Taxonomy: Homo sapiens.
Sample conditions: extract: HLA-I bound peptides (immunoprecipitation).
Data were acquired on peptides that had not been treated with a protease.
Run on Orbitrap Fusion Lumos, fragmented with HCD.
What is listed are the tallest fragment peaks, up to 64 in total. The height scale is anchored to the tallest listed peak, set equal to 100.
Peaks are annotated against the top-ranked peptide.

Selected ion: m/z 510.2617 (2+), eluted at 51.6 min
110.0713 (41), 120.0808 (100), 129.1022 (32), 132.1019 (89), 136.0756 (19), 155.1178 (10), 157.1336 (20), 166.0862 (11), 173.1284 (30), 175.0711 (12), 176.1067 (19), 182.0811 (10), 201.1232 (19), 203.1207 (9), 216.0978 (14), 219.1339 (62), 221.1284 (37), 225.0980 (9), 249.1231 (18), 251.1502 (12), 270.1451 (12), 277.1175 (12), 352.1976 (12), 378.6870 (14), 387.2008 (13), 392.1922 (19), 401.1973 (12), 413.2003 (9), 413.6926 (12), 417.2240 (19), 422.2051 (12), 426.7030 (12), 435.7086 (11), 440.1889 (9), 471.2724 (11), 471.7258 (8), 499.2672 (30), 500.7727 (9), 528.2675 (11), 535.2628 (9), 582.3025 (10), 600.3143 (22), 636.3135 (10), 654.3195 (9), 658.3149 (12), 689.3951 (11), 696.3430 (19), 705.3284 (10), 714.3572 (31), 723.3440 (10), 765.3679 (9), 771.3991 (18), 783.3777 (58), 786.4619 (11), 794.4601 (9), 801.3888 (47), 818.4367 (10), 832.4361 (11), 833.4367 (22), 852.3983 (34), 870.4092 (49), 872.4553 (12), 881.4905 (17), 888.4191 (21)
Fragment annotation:
120.0808 immonium F
132.1019 y1
219.1339 y2
783.3777 b7-H2O
870.4092 b8-H2O
801.3888 b7
110.0713 immonium H
221.1284 a2
714.3572 b6
499.2672 b4
600.3143 b5
888.4191 b8
392.1922 b7-H2O^2+
201.1232 y2-H2O
696.3430 b6-H2O
771.3991 y7
249.1231 b2
216.0978 internal TN
352.1976 internal TIH
658.3149 y6
401.1973 b7^2+
175.0711 internal SS
872.4553 y8
251.1502 internal IH
471.2724 a4
435.7086 b8-H2O^2+
582.3025 b5-H2O
440.1889 internal HTNS
Match: FTIHTNSSL
ID confidence: 99%
PTMs: none
Molecular formula: C45H70N12O15
Monoisotopic mass: 1018.5084 Da
Error: +0.5 ppm
From protein: Retinoid-binding protein 7 (RBP7, Q96R05)
Protein's organism: Homo sapiens
Residues whose order the peaks leave open: none